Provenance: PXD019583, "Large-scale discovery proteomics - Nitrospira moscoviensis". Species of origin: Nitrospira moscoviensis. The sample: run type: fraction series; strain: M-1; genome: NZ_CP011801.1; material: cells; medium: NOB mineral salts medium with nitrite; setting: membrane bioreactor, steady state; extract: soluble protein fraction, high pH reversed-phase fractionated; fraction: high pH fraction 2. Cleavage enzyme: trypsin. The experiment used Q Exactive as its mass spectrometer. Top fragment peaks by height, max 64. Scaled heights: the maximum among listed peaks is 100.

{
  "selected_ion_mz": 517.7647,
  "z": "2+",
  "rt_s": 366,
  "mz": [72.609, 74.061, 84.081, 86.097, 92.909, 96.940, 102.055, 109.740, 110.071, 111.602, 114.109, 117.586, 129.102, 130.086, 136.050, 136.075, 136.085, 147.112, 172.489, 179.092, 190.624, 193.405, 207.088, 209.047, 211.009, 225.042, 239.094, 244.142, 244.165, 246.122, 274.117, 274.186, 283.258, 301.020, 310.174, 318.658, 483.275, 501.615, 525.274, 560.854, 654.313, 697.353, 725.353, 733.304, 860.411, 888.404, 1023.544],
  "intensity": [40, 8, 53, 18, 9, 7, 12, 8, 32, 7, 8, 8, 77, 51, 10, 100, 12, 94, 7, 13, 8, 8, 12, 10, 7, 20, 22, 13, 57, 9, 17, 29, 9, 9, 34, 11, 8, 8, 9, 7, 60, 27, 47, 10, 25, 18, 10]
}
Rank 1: RSPPSEAYK, 99%
Modifications: none | Calculated mass: 1033.5193 Da | Mass error: -4.3 ppm | Intensity explained: 57% | Cleavages seen: 5 of 8 | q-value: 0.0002 | Source protein: Glycine-zipper-containing OmpA-like membrane domain-containing protein (NITMOv2_2440, A0A0K2GD29) | Species: Nitrospira moscoviensis | Precursor neutral mass: 1033.515 Da
Labelled peaks: 84.081 Imm-K-NH3, 102.055 Imm-E, 129.102 y1-H2O, 130.086 y1-NH3, 136.075 Imm-Y, 147.112 y1, 244.142 b2, 310.174 y2, 318.658 b6-H2O^2+, 525.274 b5, 654.313 b6, 697.353 a7, 725.353 b7, 860.411 y8-H2O